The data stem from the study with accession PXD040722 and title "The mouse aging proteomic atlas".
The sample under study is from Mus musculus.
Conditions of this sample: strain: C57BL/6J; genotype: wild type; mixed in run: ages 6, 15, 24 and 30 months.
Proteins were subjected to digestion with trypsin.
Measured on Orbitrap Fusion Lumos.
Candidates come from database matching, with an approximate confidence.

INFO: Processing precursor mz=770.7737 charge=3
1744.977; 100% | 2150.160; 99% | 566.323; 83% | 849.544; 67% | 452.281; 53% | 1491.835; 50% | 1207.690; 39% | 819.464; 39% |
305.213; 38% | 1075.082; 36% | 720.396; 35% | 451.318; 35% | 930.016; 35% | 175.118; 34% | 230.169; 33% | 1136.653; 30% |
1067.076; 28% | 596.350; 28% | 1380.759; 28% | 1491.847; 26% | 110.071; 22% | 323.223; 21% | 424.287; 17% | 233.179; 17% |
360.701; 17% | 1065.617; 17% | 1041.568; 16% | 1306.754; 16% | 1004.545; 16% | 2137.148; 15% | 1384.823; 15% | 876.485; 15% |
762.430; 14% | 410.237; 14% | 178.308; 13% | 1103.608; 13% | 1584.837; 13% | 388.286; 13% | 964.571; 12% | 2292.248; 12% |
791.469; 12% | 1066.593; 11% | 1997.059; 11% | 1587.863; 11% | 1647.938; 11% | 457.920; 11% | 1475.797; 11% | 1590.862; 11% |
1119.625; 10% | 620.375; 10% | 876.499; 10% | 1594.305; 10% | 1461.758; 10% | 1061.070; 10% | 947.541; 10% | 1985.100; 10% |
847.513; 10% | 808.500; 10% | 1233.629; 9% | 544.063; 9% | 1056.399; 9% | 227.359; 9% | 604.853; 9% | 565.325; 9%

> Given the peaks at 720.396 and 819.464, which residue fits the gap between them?
The interval measures 99.068 and matches valine (V), residue mass 99.068.

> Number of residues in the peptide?
Peptide length = 16 residues.

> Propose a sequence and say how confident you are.
(tmtpro)-FNPGVGQVAATDEIK(tmtpro)R
How sure: 99%

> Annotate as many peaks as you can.
y1 175.118, tag ion 305.213, a1 424.287, b1 452.281, b2 566.323, b4 720.396, a5 791.469, b5 819.464, y4 849.544, b6 876.485, y15++ 930.016, y5-NH3 947.541, y5 964.571, b7 1004.545, y6 1065.617, b8 1103.608, y7-NH3 1119.625, y7 1136.653, y8 1207.690, y9 1306.754, b12 1461.758, y11 1491.847, y13 1647.938, y14 1744.977

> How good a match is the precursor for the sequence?
From the calculated m/z, 770.7736, an error of +0.2 ppm follows.

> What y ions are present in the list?
y1, y4, y5, y6, y7, y8, y9, y11, y13, y14 and y15.

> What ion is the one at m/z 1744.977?
m/z 1744.977 corresponds to y14, i.e. the last 14 residues (PGVGQVAATDEIKR), charge 1+.

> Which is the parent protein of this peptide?
E3 ubiquitin-protein ligase UBR2 (Ubr2, Q6WKZ8), residues 765 to 780.